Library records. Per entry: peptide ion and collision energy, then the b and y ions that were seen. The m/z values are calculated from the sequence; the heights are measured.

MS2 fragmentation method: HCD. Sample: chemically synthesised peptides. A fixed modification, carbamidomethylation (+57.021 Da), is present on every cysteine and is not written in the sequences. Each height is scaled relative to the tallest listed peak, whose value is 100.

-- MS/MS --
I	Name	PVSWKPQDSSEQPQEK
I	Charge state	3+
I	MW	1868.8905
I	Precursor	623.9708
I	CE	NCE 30
m/z  Height  annotation
147.1128  37.40  y1
197.1284  68.55  b2
276.1554  21.12  y2
284.1605  19.38  b3
470.2398  12.19  b4
501.2667  100.00  y4
629.3253  13.93  y5
636.7888  22.58  y11^2+
685.3228  17.29  b12^2+
700.8362  26.71  y12^2+
758.3679  14.81  y6
837.3919  96.34  y14^2+
845.4000  16.39  y7
886.9261  31.42  y15^2+
932.4319  19.86  y8
1047.4589  9.74  y9
1272.5702  62.70  y11

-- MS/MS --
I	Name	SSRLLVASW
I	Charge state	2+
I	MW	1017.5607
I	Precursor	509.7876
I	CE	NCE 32
m/z  Height  annotation
175.0713  0.56  b2
205.0972  100.00  y1
279.1739  1.42  b5^2+
292.1292  81.88  y2
328.7081  1.33  b6^2+
331.1725  7.14  b3
363.1663  4.29  y3
364.2267  0.71  b7^2+
407.7427  0.81  b8^2+
444.2565  5.49  b4
462.2347  0.61  y4
557.3406  32.40  b5
656.4090  69.68  b6
727.4461  89.26  b7
814.4781  72.07  b8
844.5040  0.98  y7

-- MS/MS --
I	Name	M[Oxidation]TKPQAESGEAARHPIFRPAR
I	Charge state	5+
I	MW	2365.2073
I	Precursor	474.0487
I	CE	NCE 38
m/z  Height  annotation
172.1080  3.58  y3^2+
175.1190  33.47  y1
216.1310  2.66  y5^3+
286.1766  4.49  y7^3+
323.6928  7.03  y5^2+
343.2088  12.17  y3
380.2348  4.57  y6^2+
407.5756  4.20  y10^3+
428.7612  25.61  y7^2+
431.2547  23.46  y11^3+
474.2689  19.98  y12^3+
493.2760  29.71  y13^3+
497.2907  12.27  y8^2+
522.2867  100.00  y14^3+
565.3009  43.90  y15^3+
588.9799  40.80  y16^3+
631.6661  20.79  y17^3+
646.3784  9.47  y5
664.0170  34.01  y18^3+
782.9264  10.36  y14^2+
847.4477  4.11  y15^2+
882.9662  8.06  y16^2+
946.9955  5.86  y17^2+

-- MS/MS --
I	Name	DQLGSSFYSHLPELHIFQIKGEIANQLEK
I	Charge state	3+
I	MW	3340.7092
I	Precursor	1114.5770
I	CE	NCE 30
m/z  Height  annotation
147.1128  7.65  y1
244.0928  100.00  b2
276.1554  6.45  y2
357.1768  8.58  b3
414.1983  6.30  b4
501.2303  8.67  b5
631.3409  19.45  y5
702.3781  19.69  y6
759.4197  10.89  y13^2+
815.4622  10.56  y7
815.9618  8.76  y14^2+
856.4073  62.26  b15^2+
884.4912  9.19  y15^2+
912.9494  9.78  b16^2+
941.0333  7.97  y16^2+
986.4836  26.46  b17^2+
1001.5262  71.88  y9
1050.5129  47.53  b18^2+
1054.0809  85.45  y18^2+
1110.6229  31.45  y19^2+
1122.4851  10.22  b10
1129.6212  49.83  y10
1171.1024  20.45  b20^2+
1179.1525  26.03  y20^2+
1222.6685  34.89  y21^2+
1235.5691  33.40  b11
1242.7052  22.91  y11
1304.2001  29.54  y22^2+
1320.6765  7.65  b23^2+
1377.7344  6.35  y23^2+
1421.2504  9.29  y24^2+
1493.2771  36.60  y26^2+
1517.8323  35.57  y13
1549.8191  17.81  y27^2+
1574.7485  8.73  b14

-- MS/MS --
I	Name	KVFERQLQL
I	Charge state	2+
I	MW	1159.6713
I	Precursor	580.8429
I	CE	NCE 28
m/z  Height  annotation
132.1019  1.83  y1
228.1707  11.04  b2
260.1605  7.79  y2
373.2445  1.40  y3
375.2391  2.33  b3
394.7243  1.79  b6^2+
451.2664  7.75  b7^2+
467.2613  0.78  y7^2+
501.3031  10.44  y4
504.2816  1.11  b4
515.2957  51.07  b8^2+
657.4042  7.94  y5
660.3828  2.83  b5
786.4468  11.32  y6
788.4413  5.03  b6
901.5254  21.80  b7
933.5153  100.00  y7
1029.5840  2.10  b8
1032.5836  48.54  y8

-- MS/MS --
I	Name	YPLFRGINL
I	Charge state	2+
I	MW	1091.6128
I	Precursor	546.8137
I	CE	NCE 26
m/z  Height  annotation
132.1019  2.78  y1
246.1448  7.65  y2
261.1234  14.09  b2
374.2074  3.94  b3
416.2504  0.38  y4
416.7556  2.56  y7^2+
424.2449  1.44  b7^2+
465.2820  100.00  y8^2+
481.2664  10.87  b8^2+
521.2758  0.94  b4
572.3515  4.53  y5
677.3770  1.38  b5
719.4199  22.89  y6
734.3984  0.41  b6
832.5040  42.04  y7
847.4825  9.00  b7
929.5567  23.66  y8
961.5254  4.15  b8

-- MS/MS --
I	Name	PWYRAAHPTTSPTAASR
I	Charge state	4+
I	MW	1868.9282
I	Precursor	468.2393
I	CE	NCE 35
m/z  Height  annotation
175.1190  85.99  y1
262.1510  17.81  y2
301.6665  17.03  y6^2+
333.1881  57.71  y3
404.2252  100.00  y4
441.7221  44.07  b7^2+
446.2302  14.60  y9^2+
490.2485  12.51  b8^2+
505.2729  57.32  y5
540.7723  18.47  b9^2+
602.3256  31.20  y6
634.8122  17.60  b11^2+
674.3409  10.64  b5
683.3386  10.38  b12^2+
689.3577  22.07  y7
745.3780  20.81  b6
882.4370  55.86  b7

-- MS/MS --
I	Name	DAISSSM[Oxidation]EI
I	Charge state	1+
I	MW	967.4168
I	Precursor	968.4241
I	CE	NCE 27
m/z  Height  annotation
187.0713  8.40  b2
261.1445  14.89  y2
300.1554  40.77  b3
387.1874  26.98  b4
408.1799  100.00  y3
495.2119  69.53  y4
561.2515  10.83  b6
582.2440  37.62  y5
669.2760  77.00  y6
708.2869  21.02  b7
782.3600  19.18  y7
837.3295  40.62  b8

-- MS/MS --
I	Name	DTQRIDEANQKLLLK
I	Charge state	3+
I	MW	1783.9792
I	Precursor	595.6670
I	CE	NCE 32
m/z  Height  annotation
147.1128  100.00  y1
217.0819  20.14  b2
260.1969  43.21  y2
365.1799  6.74  b6^2+
373.2809  17.58  y3
428.7844  11.82  y7^2+
429.7012  14.04  b7^2+
464.3029  11.61  y8^2+
465.2198  8.23  b8^2+
486.3650  24.29  y4
501.2416  17.14  b4
522.2413  7.63  b9^2+
528.8242  8.70  y9^2+
586.2706  9.43  b10^2+
614.3256  22.57  b5
614.4600  26.10  y5
650.3180  11.86  b11^2+
706.8600  60.30  b12^2+
720.9303  4.44  y12^2+
729.3526  58.40  b6
742.5186  13.46  y6
763.4021  48.34  b13^2+
784.9596  17.33  y13^2+
819.9441  6.49  b14^2+
856.5615  19.03  y7
858.3952  64.06  b7
929.4323  44.90  b8
1043.4752  28.88  b9
1171.5338  25.78  b10
1299.6288  7.44  b11